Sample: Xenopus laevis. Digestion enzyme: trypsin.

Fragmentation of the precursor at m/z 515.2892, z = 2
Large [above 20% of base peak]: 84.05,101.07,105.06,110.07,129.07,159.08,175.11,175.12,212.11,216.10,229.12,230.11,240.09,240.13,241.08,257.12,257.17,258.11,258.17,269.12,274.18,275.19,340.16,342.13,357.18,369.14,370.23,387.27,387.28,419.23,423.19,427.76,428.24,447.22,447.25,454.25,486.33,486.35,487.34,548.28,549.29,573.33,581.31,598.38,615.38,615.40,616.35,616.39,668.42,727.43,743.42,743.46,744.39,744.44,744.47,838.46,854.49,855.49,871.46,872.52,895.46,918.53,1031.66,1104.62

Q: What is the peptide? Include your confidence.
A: ASQQEVLVR
ID confidence: 99%

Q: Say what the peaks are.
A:
- immonium Q, 101.07
- b(2), 159.08
- y(1), 175.12
- y(2)-NH3, 257.17
- b(3)-H2O, 269.12
- y(2), 274.18
- int(QEV), 357.18
- y(3)-NH3, 370.23
- y(3), 387.27
- y(7)-NH3++, 427.76
- y(4), 486.33
- y(5)-NH3, 598.38
- y(5), 615.38
- y(6), 743.46
- b(8)-NH3, 838.46
- y(7)-NH3, 854.49
- b(8), 855.49

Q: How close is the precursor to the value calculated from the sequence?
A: theoretical_mz=515.2880; error=+2.3 ppm.

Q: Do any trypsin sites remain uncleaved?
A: Count: 0.

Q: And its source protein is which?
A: Ig-like domain-containing protein (XELAEV_18036021mg, A0A974CGT6), residues 307 to 315 (other genes whose proteins hold it: 4).